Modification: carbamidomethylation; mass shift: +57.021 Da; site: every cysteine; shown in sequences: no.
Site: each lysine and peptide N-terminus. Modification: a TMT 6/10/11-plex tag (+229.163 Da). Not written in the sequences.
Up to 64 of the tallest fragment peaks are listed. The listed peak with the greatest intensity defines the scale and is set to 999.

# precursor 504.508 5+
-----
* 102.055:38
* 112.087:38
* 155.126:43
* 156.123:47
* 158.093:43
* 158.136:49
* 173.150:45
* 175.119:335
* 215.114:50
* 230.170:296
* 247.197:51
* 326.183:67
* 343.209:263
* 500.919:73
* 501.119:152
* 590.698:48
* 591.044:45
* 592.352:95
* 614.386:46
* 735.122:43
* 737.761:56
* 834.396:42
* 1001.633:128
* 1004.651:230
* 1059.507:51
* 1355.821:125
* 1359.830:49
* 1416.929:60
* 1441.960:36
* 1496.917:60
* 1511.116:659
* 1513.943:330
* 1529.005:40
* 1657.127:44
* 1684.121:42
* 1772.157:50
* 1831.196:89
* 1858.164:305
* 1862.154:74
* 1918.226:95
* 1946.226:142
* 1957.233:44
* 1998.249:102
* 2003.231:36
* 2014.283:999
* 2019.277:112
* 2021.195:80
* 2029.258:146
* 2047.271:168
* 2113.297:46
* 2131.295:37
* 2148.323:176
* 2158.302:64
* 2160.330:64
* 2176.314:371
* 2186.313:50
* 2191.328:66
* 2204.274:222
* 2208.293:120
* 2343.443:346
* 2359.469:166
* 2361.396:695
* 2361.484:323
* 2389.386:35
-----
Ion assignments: 175.119 (y1), 343.209 (y3), 834.396 (y8), 1059.507 (y10), 1772.157 (b8), 1946.226 (b10), 2047.271 (b11), 2176.314 (b12), 158.093 (y1-NH3), 326.183 (y3-NH3), 2029.258 (b11-H2O), 2158.302 (b12-H2O), 1918.226 (a10), 2019.277 (a11), 2148.323 (a12), 102.055 (imm E), 112.087 (imm R-NH3), 230.170 (cleaved tag)
Proposed sequence: KSAKKPQSSSTEPAR
Estimated probability: 0.99
Competing matches: -
Formula: C98[13C]16H196N26[15N]4O32; Calculated mass: 2517.5050 Da; Backbone bonds with an ion: 7 of 14; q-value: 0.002; Source protein: Hepatoma-derived growth factor-related protein 2 (HDGFL2, Q7Z4V5); Residues: 411-425; Precursor neutral mass: 2517.504 Da

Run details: Species: Homo sapiens. The proteins were cleaved with trypsin. Instrument = Q Exactive HF-X. Multiply charged fragments may be listed at their singly charged m/z, since the data were charge-deconvoluted.